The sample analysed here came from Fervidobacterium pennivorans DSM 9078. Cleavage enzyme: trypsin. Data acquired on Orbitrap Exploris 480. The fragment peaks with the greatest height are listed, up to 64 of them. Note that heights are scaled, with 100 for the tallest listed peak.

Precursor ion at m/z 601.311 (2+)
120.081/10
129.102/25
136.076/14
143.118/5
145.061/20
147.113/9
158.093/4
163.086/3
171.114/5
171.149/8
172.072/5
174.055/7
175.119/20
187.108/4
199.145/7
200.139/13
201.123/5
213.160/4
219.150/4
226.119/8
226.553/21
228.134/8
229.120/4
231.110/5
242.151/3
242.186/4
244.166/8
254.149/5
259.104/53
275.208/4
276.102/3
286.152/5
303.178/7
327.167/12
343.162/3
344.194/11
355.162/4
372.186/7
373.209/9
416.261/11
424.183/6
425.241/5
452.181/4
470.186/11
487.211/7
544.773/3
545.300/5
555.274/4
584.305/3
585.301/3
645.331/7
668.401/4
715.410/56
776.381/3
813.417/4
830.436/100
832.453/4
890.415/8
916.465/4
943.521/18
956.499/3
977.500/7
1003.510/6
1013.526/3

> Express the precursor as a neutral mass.
The m/z less the proton mass (1.00728), all multiplied by 2, is 1200.607 Da.

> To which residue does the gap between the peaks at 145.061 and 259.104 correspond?
For a gap of 114.043, the match is asparagine (N), with residue mass 114.043.

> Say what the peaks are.
y1 (175.119), y2 (303.178), y3 (416.261), y4 (545.300), y6 (715.410), y7 (830.436), y8 (943.521), b2 (145.061), b3 (259.104), b4 (372.186), b5 (487.211), y1-NH3 (158.093), y2-NH3 (286.152), y5-NH3 (585.301), y7-NH3 (813.417), b4-NH3 (355.162), b5-NH3 (470.186), a3 (231.110), a4 (344.194), internal IG-CO (143.118), internal IG (171.114), internal GN (172.072), internal NI-CO (200.139), internal ID-CO (201.123), internal NI (228.134), internal ID (229.120), internal LQ (242.151), internal NID (343.162)

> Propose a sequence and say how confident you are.
SGNIDIGELQR
Probability correct: 99%

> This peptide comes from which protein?
Glycoside hydrolase (Ferpe_1204, H9UCP9), residues 498 to 508.

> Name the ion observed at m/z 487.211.
m/z 487.211 is identified as b5, representing the first 5 residues (SGNID), charge 1+.

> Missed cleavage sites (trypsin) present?
No missed sites.

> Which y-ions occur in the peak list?
y1, y2, y3, y4, y6, y7 and y8.